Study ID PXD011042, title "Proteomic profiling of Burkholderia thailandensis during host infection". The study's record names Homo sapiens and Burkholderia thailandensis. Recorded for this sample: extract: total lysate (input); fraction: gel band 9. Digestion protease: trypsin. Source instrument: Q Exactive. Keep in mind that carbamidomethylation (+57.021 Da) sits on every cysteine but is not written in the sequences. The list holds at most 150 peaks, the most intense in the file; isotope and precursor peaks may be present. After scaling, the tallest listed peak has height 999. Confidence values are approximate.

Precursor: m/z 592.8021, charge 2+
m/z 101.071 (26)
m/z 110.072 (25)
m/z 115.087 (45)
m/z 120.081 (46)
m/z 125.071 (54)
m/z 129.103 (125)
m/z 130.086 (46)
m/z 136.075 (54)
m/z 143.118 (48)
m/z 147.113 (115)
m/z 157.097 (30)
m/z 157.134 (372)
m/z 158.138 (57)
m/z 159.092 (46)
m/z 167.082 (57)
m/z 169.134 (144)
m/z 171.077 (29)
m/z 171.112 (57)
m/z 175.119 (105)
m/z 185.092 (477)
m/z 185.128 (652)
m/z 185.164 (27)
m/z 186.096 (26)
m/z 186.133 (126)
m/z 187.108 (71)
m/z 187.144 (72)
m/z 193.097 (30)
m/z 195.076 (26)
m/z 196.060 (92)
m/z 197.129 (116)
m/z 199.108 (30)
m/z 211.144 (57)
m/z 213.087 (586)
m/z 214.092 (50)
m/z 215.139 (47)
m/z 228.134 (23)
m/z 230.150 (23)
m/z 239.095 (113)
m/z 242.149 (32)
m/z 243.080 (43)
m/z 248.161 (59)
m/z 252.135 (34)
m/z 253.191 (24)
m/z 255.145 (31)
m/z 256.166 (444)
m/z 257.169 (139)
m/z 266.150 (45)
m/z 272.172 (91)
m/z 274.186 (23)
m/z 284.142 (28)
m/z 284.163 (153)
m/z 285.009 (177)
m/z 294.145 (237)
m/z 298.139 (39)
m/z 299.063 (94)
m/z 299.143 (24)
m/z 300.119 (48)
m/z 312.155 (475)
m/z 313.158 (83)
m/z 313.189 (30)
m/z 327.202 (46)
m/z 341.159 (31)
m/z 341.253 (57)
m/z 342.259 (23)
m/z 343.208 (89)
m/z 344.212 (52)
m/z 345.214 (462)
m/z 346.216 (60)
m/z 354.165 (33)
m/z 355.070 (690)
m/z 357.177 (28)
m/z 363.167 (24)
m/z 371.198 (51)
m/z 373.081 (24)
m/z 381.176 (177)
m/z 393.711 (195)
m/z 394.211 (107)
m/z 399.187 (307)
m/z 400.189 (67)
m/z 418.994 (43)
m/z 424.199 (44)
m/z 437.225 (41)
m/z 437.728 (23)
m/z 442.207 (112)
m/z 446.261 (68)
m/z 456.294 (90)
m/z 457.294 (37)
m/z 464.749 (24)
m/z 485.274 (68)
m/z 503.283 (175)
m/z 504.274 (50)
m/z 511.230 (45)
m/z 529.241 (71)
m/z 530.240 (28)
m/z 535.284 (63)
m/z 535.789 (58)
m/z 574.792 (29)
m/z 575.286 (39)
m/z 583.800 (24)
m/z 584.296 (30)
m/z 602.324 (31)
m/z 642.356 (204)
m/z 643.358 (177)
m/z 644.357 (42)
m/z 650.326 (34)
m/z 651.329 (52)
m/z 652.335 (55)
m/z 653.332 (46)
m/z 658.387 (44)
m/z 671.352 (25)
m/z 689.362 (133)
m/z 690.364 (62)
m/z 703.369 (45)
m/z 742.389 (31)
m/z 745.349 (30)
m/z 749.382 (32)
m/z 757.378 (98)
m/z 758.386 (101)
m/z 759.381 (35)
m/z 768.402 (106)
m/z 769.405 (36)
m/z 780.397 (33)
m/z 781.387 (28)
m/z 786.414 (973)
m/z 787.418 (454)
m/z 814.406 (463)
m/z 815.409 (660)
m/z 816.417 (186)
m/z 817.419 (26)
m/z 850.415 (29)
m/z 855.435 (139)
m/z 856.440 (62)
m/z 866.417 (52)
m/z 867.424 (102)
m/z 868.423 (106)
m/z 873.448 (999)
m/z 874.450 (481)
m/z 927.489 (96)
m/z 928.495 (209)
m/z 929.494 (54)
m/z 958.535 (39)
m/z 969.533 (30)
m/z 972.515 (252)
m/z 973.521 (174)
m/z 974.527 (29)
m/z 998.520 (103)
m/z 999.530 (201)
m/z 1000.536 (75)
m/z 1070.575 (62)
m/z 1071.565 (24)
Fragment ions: y1-18 at 129.103, y1-17 at 130.086, y1 at 147.113, W immonium at 159.092, int PV-28 at 169.134, int TP-28 at 171.112, a2 at 185.092, a2 isotope at 186.096, int VS at 187.108, b2-18 at 195.076, int PV at 197.129, int TP at 199.108, b2 at 213.087, b2 isotope at 214.092, y2-18 at 230.150, y2 at 248.161, int PW at 284.142, a3 at 284.163, b3-18 at 294.145, b3 at 312.155, b3 isotope at 313.158, y3-18 at 327.202, int PWG at 341.159, y3 at 345.214, y3 isotope at 346.216, int GTPT at 357.177, b4-18 at 381.176, y7^2 at 393.711, y7^2 isotope at 394.211, b4 at 399.187, b4 isotope at 400.189, y8^2 at 437.225, y8^2 isotope at 437.728, int PWGT at 442.207, y4 at 446.261, y5-18 at 485.274, y5 at 503.283, y10^2 at 535.284, y10^2 isotope at 535.789, parent-18^2 at 583.800, parent-18^2 isotope at 584.296, y6-18 at 671.352, y6 at 689.362, y6 isotope at 690.364, y7-18 at 768.402, y7-18 isotope at 769.405, y7 at 786.414, y7 isotope at 787.418, y8-18 at 855.435, y8-18 isotope at 856.440, y8 at 873.448, y8 isotope at 874.450, y9 at 972.515, y9 isotope at 973.521, y9 2nd isotope at 974.527
Sequence: DPVSPWGTPTK, very strong
Elemental formula: C54H81N13O17 | Error: +1.9 ppm | Bonds covered: 10 of 10 | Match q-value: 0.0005 | Protein match: Large ribosomal subunit protein uL2 (rplB, Q2SU30) | Position in protein: 244-254 | Species: Burkholderia thailandensis | Residues whose order the peaks leave open: none